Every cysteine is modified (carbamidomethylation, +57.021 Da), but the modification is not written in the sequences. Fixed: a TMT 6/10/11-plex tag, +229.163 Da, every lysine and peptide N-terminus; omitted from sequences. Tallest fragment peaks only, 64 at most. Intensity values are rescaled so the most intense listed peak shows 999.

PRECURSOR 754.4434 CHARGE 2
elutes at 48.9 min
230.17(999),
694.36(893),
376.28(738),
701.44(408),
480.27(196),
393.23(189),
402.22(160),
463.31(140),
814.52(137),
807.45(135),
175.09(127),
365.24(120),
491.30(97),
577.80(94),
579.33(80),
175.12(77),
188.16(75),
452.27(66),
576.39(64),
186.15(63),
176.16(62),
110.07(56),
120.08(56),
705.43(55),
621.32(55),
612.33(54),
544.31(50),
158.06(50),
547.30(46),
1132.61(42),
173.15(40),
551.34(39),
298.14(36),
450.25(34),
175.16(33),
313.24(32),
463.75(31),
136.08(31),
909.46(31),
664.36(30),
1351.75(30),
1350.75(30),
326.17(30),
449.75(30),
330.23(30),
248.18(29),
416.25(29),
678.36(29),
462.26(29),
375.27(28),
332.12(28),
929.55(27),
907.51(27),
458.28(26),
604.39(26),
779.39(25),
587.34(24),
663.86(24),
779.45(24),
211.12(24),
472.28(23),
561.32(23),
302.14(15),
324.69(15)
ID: YSVDIPLDK
Chance of being right: 99%
Also possible: -
Modifications: only the fixed ones; Chemical formula: C64[13C]8H116N12[15N]2O20; Precursor mass error: +1.5 ppm; Explained intensity: 68%; Bond coverage: 8 of 8; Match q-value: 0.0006; Protein: Large ribosomal subunit protein eL27 (Rpl27, P61358); Residues: 85-93; Organism: Mus musculus; Measured neutral mass: 1506.872 Da
Peak assignments:
| m/z | ion |
|---|---|
| 230.17 | tag ion |
| 694.36 | b4 |
| 376.28 | y1 |
| 701.44 | y4 |
| 480.27 | b2 |
| 393.23 | b1 |
| 814.52 | y5 |
| 807.45 | b5 |
| 365.24 | a1 |
| 491.30 | y2 |
| 579.33 | b3 |
| 452.27 | a2 |
| 1132.61 | b8 |
| 551.34 | a3 |
| 136.08 | imm Y |
| 326.17 | int(DIP) |
| 462.26 | b2-H2O |
| 929.55 | y6 |
| 604.39 | y3 |
| 779.45 | a5 |
| 561.32 | b3-H2O |
| 302.14 | int(SVD) |

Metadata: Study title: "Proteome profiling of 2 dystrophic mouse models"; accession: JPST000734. The sample under study is from Mus musculus. The sample: strain: C57BL/6 background; material: tibialis anterior muscle; health: mixed: healthy and Duchenne muscular dystrophy models; time: 80 weeks of age; multiplexed genotypes: wild type, mdx, mdx52 (3 mice each); fraction: IEF fraction 34. Protein digestion was performed with trypsin. Spectra were acquired by HCD fragmentation; the instrument was Q Exactive.